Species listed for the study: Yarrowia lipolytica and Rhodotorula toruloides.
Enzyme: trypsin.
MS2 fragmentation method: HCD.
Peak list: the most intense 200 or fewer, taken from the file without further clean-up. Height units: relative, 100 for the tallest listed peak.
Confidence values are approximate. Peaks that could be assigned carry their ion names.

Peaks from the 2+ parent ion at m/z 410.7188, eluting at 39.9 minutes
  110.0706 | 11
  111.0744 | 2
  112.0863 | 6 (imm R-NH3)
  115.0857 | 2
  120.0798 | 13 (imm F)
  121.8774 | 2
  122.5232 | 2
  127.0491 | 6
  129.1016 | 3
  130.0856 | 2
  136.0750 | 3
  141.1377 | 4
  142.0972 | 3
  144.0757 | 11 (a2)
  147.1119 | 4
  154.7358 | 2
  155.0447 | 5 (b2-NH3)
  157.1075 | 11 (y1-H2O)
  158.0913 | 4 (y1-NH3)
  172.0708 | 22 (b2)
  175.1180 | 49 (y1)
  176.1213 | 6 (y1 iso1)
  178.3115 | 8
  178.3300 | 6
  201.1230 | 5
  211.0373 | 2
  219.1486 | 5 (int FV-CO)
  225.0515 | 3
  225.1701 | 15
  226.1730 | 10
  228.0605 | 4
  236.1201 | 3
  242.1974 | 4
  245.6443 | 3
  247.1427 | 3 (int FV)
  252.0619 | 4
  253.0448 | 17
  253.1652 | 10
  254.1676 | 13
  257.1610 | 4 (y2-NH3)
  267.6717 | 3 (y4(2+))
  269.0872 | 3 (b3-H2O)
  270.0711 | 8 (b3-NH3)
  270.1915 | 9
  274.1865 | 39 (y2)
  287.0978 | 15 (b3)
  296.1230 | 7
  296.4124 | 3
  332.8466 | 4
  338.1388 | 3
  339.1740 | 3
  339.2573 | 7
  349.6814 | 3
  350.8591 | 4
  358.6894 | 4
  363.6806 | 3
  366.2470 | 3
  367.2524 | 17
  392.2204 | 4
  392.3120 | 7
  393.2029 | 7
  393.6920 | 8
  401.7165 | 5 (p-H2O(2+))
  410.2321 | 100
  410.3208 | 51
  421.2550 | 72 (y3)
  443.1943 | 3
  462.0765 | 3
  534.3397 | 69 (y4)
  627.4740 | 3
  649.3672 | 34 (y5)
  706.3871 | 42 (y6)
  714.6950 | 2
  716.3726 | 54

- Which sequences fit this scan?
  NGDLFVR
Reliability: firm, 99%

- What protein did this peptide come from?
  DnaJ homolog 1, mitochondrial (RHTO0S_02e11342g, A0A061AHV9, Rhodotorula toruloides), residues 341 to 347 (not unique: other genes encoding it, 2).